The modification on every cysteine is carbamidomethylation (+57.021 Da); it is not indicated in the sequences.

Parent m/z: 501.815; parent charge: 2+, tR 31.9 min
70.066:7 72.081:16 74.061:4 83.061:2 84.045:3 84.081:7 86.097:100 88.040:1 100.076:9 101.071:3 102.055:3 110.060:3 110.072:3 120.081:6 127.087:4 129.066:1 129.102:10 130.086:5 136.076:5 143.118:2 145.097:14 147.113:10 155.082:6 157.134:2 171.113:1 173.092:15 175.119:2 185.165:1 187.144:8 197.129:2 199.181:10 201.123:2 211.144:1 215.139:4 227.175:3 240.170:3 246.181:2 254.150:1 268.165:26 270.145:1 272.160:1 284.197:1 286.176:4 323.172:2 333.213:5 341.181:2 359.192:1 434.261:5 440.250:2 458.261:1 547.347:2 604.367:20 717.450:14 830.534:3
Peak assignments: imm. V at 72.081; imm. T at 74.061; imm. K-NH3 at 84.081; imm. L/I at 86.097; y1-H2O at 129.102; y1-NH3 at 130.086; internal-LG-CO at 143.118; a2 at 145.097; y1 at 147.113; b2-H2O at 155.082; internal-LG at 171.113; b2 at 173.092; internal-TI-CO at 187.144; internal-TI-H2O at 197.129; internal-IL-CO at 199.181; internal-TI at 215.139; internal-IL at 227.175; y2 at 246.181; internal-GLT-H2O at 254.150; b3-H2O at 268.165; internal-GLT at 272.160; internal-ILG at 284.197; b3 at 286.176; y3 at 333.213; internal-GLTS at 359.192; y4 at 434.261; y5 at 547.347; y6 at 604.367; y7 at 717.450; y8 at 830.534
Proposed sequence: ATILGLTSVK
Probability: 99%
Not ruled out: none
Formula: C45H83N11O14; Calculated mass: 1001.6121 Da; Explained intensity: 82%; Cleavages seen: 8 of 9; Protein match: Small ribosomal subunit protein uS5 (rpsE, B6EPU2); Protein positions: 139-148; Residues whose order the peaks leave open: A1-T2

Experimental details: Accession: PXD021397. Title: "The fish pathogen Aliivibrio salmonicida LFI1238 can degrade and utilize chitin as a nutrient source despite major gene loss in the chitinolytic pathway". The sample under study is from Aliivibrio salmonicida LFI1238. Sample conditions: strain: LFI1238; medium: minimal medium with 1% beta-chitin as sole carbon source; time: mid-exponential phase. The protease used was trypsin. Peptides were fragmented with HCD and the spectra were recorded on Q Exactive.